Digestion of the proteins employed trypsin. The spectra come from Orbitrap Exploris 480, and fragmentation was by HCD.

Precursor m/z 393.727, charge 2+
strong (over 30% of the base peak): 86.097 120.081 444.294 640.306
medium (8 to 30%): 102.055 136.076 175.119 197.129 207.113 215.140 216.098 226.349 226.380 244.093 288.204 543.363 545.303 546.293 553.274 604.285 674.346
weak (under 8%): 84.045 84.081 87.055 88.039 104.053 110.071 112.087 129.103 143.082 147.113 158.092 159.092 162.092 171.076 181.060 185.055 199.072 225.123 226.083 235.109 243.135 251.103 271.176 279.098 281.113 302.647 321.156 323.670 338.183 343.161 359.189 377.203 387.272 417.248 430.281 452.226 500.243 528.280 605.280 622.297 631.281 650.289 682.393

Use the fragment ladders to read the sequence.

Precursor at m/z 393.727 and 2+, hence neutral mass 785.439 Da.

y ladder (C-terminus first), start = water + proton (19.018):
y1 175.119: +156.101 = R
y2 288.204: +113.085 = L/I
y3 387.272: +99.068 = V
y4 444.294: +57.022 = G
y5 543.363: +99.069 = V
Interval from the last y ion to the full peptide (MH+): 243.08 = possibly D + Q, or E + N, or G + W (order not shown)

Starting from a proton (1.007), the b series reads from the N-terminus:
b2 244.093: +243.086 = possibly D + Q, or E + N, or G + W (order not shown)
b3 343.161: +99.068 = V

So far the sequence reads [gap 243.086]VGVLR, with masses in place of the unread parts. L = Leu or Ile.

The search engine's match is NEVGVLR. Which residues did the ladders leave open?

- NE: calculated 243.086, observed 243.086
The whole peptide comes to 785.440 Da, against 785.439 measured.

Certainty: almost certain
Peaks accounted for: {"E-H2O immonium": 84.045, "L/I immonium": 86.097, "a1": 87.055, "E immonium": 102.055, "R-NH3 immonium": 112.087, "y1-NH3": 158.092, "y1": 175.119, "a2": 216.098, "b2-H2O": 226.083, "b2": 244.093, "y2-NH3": 271.176, "y2": 288.204, "b3": 343.161, "y3": 387.272, "y4": 444.294, "y5": 543.363}